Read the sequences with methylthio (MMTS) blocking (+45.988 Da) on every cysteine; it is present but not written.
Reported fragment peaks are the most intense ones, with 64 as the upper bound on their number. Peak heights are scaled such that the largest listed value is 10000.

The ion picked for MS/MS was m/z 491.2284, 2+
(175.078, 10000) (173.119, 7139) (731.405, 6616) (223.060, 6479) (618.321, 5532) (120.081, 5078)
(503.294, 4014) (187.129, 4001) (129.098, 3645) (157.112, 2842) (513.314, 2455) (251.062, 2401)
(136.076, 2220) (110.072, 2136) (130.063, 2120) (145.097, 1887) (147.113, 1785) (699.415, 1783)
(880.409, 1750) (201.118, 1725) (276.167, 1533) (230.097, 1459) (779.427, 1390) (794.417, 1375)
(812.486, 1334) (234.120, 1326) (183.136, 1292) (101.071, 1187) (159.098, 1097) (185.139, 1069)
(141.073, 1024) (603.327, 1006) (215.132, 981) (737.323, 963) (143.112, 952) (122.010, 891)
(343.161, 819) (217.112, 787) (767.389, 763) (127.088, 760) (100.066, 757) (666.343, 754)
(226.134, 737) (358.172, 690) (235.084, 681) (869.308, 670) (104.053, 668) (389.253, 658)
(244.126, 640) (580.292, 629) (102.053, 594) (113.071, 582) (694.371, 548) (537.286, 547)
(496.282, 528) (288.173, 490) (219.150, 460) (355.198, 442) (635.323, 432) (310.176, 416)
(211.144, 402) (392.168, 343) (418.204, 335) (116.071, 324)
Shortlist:
* TCLDNLTR (99%)
Modified residues: only the fixed ones; Elemental formula: C38H68N12O14S2; Cleavages seen: 6 of 7; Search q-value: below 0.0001; From protein: IQ motif containing GTPase activating protein 2 (IQGAP2, A0A8V0Y7K9); Neutral mass: 980.442 Da; Stretches of unproven order: T7-R8
Matched peaks: {"276.17": "y2 +TR", "389.25": "y3 +L", "503.29": "y4 +N", "618.32": "y5 +D", "731.41": "y6 +L", "880.41": "y7 +C", "223.06": "a2", "343.16": "LDN internal"}

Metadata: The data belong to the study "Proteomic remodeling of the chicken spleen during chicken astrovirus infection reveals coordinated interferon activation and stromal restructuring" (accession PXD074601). Source organism: Gallus gallus. Sample details: strain: specific-pathogen-free White Leghorn; material: spleen; time: 4 days post-infection. The proteins underwent trypsin digestion. The measurements were made on Q Exactive.